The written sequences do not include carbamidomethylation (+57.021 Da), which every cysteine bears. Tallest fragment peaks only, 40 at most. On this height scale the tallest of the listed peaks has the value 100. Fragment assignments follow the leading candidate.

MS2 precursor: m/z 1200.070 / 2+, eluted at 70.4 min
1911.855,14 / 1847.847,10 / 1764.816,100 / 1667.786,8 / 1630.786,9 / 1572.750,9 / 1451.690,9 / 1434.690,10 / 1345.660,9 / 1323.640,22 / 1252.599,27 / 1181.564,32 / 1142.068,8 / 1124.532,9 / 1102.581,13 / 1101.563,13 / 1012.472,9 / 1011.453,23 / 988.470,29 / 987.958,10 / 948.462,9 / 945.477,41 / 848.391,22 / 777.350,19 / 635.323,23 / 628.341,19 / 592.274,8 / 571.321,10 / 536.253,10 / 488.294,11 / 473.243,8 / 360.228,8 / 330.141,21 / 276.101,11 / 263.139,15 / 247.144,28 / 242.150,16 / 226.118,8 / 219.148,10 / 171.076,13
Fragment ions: 219.148 (a2); 242.150 (internal-LQ); 247.144 (b2); 263.139 (internal-YV); 276.101 (internal-QM(ox)); 330.141 (y3); 360.228 (b3); 488.294 (b4); 536.253 (internal-FLQM(ox)); 571.321 (b5-CH4SO); 592.274 (y5); 635.323 (b5); 777.350 (y7); 848.391 (y8); 948.462 (b8); 1011.453 (y9); 1124.532 (y10); 1181.564 (y11); 1252.599 (y12); 1323.640 (y13); 1451.690 (y14); 1667.786 (y16); 1764.816 (y17); 1847.847 (y18-CH4SO); 1911.855 (y18)
Best match: VFLQM(ox)PSEQAAGLYAGQYVHSS, high, 99%
Elemental formula: C107H159N27O34S; Calculated mass: 2398.1263 Da; Protein: Collagen alpha-1(VIII) chain (COL8A1, P27658); Position in protein: 714-735; Order taken from the database: V1-F2, S7-E8, G16-Q17, Y18-V19, H20-S22

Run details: Material from Homo sapiens was analysed. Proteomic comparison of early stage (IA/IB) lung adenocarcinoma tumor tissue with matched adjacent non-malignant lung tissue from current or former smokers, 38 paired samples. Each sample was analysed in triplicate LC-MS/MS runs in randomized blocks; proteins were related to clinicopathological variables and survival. Fragmentation = HCD.